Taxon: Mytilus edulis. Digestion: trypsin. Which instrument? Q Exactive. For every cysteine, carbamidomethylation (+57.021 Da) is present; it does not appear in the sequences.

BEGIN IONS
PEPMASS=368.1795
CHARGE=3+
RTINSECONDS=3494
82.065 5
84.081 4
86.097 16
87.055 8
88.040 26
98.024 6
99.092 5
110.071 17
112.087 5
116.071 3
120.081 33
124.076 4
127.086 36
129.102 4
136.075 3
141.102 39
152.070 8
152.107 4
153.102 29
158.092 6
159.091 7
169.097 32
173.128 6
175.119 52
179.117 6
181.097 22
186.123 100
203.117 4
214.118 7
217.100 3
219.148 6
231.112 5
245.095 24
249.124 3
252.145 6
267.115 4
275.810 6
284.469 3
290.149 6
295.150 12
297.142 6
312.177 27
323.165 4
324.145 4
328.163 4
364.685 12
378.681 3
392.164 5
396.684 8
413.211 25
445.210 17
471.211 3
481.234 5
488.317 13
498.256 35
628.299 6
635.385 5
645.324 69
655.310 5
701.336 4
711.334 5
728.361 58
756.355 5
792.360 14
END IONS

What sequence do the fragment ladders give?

A precursor at m/z 368.1795 with charge 3+ means a neutral mass of 1101.517 Da.

y series | from C-terminus | start H2O + H+ (19.018):
y1 175.119: +156.101 = R
y2 312.177: +137.058 = H
y3 498.256: +186.079 = W
y4 645.324: +147.068 = F
y5 792.360: +147.036 = M(+15.99)
End of the y ladder to MH+: 310.16 = a gap (residues unknown)

Together the steps give [310.16 Da]M[+15.9949]FWHR, with each open stretch written as its mass.

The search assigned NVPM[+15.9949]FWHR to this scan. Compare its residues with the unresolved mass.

Gap 310.16 -> NVP (310.164)
Total: 1101.518 Da calculated, 1101.517 Da from the precursor.

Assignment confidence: confident
Fragment matches: a1 at 87.055 | imm. H at 110.071 | imm. R-NH3 at 112.087 | imm. F at 120.081 | y1-NH3 at 158.092 | imm. W at 159.091 | y1 at 175.119 | a2 at 186.123 | b2 at 214.118 | int(PM[+15.9949]-CO) at 217.100 | int(PM[+15.9949]) at 245.095 | y2-NH3 at 295.150 | y6 3+ at 297.142 | y2 at 312.177 | y4 2+ at 323.165 | int(WH) at 324.145 | y5-CH4SO 2+ at 364.685 | int(PM[+15.9949]F) at 392.164 | y5 2+ at 396.684 | y6-CH4SO 2+ at 413.211 | y6 2+ at 445.210 | int(FWH) at 471.211 | y3-NH3 at 481.234 | y3 at 498.256 | y4-NH3 at 628.299 | y4 at 645.324 | y5-CH4SO at 728.361 | y5 at 792.360